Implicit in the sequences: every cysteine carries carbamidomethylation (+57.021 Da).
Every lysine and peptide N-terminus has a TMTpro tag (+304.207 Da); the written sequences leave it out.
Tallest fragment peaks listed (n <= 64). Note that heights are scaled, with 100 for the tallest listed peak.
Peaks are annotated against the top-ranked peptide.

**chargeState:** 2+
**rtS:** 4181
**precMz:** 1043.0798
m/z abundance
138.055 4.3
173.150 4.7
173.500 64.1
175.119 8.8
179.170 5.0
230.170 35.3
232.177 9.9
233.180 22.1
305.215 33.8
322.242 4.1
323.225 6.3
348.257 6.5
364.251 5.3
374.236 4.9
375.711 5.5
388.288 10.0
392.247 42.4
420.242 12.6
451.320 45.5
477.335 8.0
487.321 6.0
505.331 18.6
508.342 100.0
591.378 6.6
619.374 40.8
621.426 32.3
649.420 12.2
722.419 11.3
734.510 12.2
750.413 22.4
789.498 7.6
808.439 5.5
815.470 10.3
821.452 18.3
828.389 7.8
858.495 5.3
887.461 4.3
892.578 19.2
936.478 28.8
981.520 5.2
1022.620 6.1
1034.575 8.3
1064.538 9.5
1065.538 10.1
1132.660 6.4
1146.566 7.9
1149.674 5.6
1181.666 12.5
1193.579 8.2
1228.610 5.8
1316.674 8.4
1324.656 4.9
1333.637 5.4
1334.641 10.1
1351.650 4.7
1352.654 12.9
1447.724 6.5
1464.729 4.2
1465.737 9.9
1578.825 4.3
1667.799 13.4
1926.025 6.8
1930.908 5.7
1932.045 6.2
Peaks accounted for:
| m/z | ion |
|---|---|
| 451.320 | y1 |
| 508.342 | y2 |
| 621.426 | y3 |
| 734.510 | y4 |
| 892.578 | y6 |
| 1149.674 | y8 |
| 392.247 | b1 |
| 505.331 | b2 |
| 619.374 | b3 |
| 750.413 | b4 |
| 821.452 | b5 |
| 936.478 | b6 |
| 1064.538 | b7 |
| 1193.579 | b8 |
| 1351.650 | b10 |
| 1464.729 | b11 |
| 1132.660 | y8-NH3 |
| 487.321 | b2-H2O |
| 1333.637 | b10-H2O |
| 364.251 | a1 |
| 477.335 | a2 |
| 591.378 | a3 |
| 722.419 | a4 |
| 1034.575 | p-NH3^2 |
| 305.215 | intact tag |
| 1065.538 | b7 M+1 |
Assignment: SLNMADQEGTLIGK - firm
Mods: only the fixed ones
Molecular formula: C77[13C]14H155N19[15N]4O29S
Monoisotopic mass: 2084.1433 Da
Precursor error: +0.8 ppm
Matched intensity: 57%
Bonds covered: 12 of 13
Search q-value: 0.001
Protein match: Splicing factor, arginine/serine-rich 14 (Predicted) (Sugp2, A6KA71)
Protein positions: 206-219
Organism: Rattus norvegicus
Order not fixed by the main ion series: G9-T10

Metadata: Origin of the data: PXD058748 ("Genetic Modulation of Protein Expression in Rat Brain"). Derived from Rattus norvegicus. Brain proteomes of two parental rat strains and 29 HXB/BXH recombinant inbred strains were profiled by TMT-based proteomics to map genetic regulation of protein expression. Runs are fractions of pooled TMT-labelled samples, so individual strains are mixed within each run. The sample: material: whole brain. The digestion used trypsin. Spectra from Orbitrap Fusion, fragmentation method HCD.